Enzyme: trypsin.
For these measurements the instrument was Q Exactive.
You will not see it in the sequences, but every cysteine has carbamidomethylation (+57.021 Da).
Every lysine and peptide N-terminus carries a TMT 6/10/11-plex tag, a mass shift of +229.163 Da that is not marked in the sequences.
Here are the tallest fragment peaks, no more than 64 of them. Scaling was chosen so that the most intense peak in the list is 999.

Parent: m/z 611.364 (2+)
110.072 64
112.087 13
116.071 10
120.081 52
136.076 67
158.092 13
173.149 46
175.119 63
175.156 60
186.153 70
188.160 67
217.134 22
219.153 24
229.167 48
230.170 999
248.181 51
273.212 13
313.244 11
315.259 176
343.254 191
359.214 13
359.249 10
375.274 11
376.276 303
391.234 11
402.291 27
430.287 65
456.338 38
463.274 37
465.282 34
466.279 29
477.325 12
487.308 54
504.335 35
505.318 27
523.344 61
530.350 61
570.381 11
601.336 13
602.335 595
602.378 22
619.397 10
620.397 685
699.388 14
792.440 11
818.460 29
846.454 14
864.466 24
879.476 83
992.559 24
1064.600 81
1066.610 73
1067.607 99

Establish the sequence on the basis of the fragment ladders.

Precursor neutral mass is 1220.713 Da (m/z 611.364, charge state 2+).

y series (read from the C-terminus; start 19.018, water plus a proton):
y1 376.276: +357.258 = K(+229.16)
y2 523.344: +147.068 = F
y3 620.397: +97.053 = P
y5 792.440: +172.043 = perhaps D + G (order unknown)
y6 879.476: +87.036 = S
Mass difference, last y ion to MH+: 342.24 = L/I with the terminal +229.16

b ions: N-terminus first, starting mass one proton (1.007):
b1 343.254: +342.247 = L/I with the terminal +229.16
b2 430.287: +87.033 = S
b3 487.308: +57.021 = G
b4 602.335: +115.027 = D
b5 699.388: +97.053 = P
b6 846.454: +147.066 = F
Between the last b ion and the whole peptide (MH+ - H2O): 357.26 = K(+229.16)

So the match is ISGDPFK, and its mass works out to 1220.717 Da. The mass differences alone cannot distinguish L from I.

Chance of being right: 98%
Labelled peaks:
Imm-F	120.08
whole tag	230.17
a1	315.26
b1	343.25
y4-18^2+	359.21
y1-17	359.25
y1	376.28
a2	402.29
b2	430.29
b3	487.31
y2	523.34
b4	602.34
y3	620.40
b5	699.39
y5	792.44
a6	818.46
b6	846.45
y6	879.48